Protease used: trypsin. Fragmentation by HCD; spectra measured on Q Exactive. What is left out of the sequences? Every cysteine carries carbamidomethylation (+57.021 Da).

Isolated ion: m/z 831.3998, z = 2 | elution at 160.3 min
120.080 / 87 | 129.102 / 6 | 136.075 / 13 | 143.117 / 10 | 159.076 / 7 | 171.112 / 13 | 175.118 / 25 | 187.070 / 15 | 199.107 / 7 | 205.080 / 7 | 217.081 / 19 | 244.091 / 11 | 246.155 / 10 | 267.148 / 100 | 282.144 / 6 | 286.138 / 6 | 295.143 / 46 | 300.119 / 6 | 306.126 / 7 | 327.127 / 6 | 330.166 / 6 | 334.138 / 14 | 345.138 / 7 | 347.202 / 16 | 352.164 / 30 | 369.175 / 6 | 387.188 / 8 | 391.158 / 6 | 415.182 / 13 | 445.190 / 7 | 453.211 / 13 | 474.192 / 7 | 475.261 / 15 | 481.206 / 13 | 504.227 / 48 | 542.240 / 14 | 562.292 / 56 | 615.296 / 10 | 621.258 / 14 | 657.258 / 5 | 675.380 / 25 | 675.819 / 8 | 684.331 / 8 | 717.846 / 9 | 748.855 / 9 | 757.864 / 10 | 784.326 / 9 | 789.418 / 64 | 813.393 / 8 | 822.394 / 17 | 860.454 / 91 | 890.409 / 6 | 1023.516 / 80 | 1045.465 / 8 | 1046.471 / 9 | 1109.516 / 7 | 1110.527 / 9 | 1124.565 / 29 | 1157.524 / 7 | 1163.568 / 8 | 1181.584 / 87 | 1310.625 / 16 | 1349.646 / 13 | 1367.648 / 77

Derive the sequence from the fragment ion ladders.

Converting the precursor at m/z 831.3998 (2+) to neutral mass gives 1660.785 Da.

We read the y series from the C-terminus, starting from water plus a proton (19.018):
y1 175.118: +156.100 = R
y2 246.155: +71.037 = A
y3 347.202: +101.047 = T
y4 475.261: +128.059 = Q
y5 562.292: +87.031 = S
y6 675.380: +113.088 = L/I
y7 789.418: +114.038 = N
y8 860.454: +71.036 = A
y9 1023.516: +163.062 = Y
y10 1124.565: +101.049 = T
y11 1181.584: +57.019 = G
y12 1310.625: +129.041 = E
y13 1367.648: +57.023 = G
From the last y ion to the whole peptide (MH+): 294.14 = maybe F + F

b ladder, read from the N-terminal end, beginning with a proton (1.007):
b2 295.143: +294.136 = maybe F + F
b3 352.164: +57.021 = G
b4 481.206: +129.042 = E

Together the steps give [294.136 Da]GEGTYANLSQTAR, with each open stretch written as its mass. L stands for leucine or isoleucine, which have the same mass.

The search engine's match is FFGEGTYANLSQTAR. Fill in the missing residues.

294.136 Da is FF, whose residues add up to 294.137.
Whole peptide: calculated 1660.785 Da, measured 1660.785.

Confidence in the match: 0.99
Explained peaks:
ion	m/z
imm(F)	120.080
imm(Y)	136.075
internal GT	159.076
y1+	175.118
internal GE	187.070
internal GEG	244.091
y2+	246.155
a2+	267.148
b2+	295.143
internal FGE	334.138
internal GEGT	345.138
y3+	347.202
b3+	352.164
internal FGEG	391.158
a4+	453.211
y4+	475.261
b4+	481.206
y5+	562.292
b6-H2O+	621.258
y6+	675.380
y13-NH3++	675.819
y13++	684.331
y14-H2O++	748.855
y14++	757.864
b7-H2O+	784.326
y7+	789.418
p-H2O++	822.394
y8+	860.454
y9+	1023.516
y10+	1124.565
y11-H2O+	1163.568
y11+	1181.584
y12+	1310.625
y13-H2O+	1349.646
y13+	1367.648